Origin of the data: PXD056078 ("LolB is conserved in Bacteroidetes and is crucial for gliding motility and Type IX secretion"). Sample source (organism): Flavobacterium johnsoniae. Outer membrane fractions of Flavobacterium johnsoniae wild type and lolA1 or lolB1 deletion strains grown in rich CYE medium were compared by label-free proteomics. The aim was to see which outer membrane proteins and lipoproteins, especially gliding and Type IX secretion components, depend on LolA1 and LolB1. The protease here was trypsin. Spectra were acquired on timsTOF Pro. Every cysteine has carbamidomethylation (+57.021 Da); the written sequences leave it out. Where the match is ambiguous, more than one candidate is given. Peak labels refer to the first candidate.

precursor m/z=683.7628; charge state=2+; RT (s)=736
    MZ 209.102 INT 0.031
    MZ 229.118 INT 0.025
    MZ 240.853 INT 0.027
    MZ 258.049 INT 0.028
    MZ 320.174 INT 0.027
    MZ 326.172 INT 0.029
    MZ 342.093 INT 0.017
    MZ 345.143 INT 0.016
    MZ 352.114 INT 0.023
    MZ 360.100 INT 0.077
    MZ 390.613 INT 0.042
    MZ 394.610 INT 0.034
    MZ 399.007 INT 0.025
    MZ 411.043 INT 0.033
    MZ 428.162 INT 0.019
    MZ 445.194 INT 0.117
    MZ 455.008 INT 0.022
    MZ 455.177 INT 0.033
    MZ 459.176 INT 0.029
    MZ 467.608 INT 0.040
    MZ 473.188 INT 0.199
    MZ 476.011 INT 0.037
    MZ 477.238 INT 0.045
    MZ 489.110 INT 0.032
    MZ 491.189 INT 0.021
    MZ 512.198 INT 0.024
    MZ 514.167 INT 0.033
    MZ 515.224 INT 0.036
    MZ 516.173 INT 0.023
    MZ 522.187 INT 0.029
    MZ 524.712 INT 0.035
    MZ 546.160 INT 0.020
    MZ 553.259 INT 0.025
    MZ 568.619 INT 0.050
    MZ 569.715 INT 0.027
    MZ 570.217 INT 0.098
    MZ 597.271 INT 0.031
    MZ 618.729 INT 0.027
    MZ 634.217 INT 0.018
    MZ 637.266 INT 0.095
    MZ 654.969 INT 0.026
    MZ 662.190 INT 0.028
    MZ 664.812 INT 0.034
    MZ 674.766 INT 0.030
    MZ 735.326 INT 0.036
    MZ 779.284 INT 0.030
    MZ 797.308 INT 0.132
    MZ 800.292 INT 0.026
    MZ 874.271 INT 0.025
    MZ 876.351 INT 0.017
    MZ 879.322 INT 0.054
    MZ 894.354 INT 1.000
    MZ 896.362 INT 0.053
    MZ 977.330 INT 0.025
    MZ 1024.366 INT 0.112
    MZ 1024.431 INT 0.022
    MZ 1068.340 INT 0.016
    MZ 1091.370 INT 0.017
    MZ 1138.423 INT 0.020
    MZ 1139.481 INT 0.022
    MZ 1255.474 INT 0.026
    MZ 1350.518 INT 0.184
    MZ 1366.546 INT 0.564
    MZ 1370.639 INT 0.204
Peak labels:
| m/z | ion |
|---|---|
| 477.24 | y4+ |
| 637.27 | y5+ |
| 797.31 | y6+ |
| 894.35 | y7+ |
| 512.20 | y8++ |
| 1138.42 | y9+ |
| 569.72 | y9++ |
| 229.12 | b2+ |
| 473.19 | b4+ |
| 977.33 | b8+ |
| 1091.37 | b9+ |
| 779.28 | y6-H2O+ |
| 876.35 | y7-H2O+ |
| 455.18 | b4-H2O+ |
| 445.19 | a4+ |
| 674.77 | precursor-H2O++ |
| 342.09 | DDE-H2O internal |
| 360.10 | DDE internal |
Proposed sequence: LDDEPCCSNTR, strong
PTMs: only the fixed ones; Formula: C51H83N17O23S2; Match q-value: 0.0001; Observed mass: 1365.511 Da; Stretches of unproven order: L1-D2, T10-R11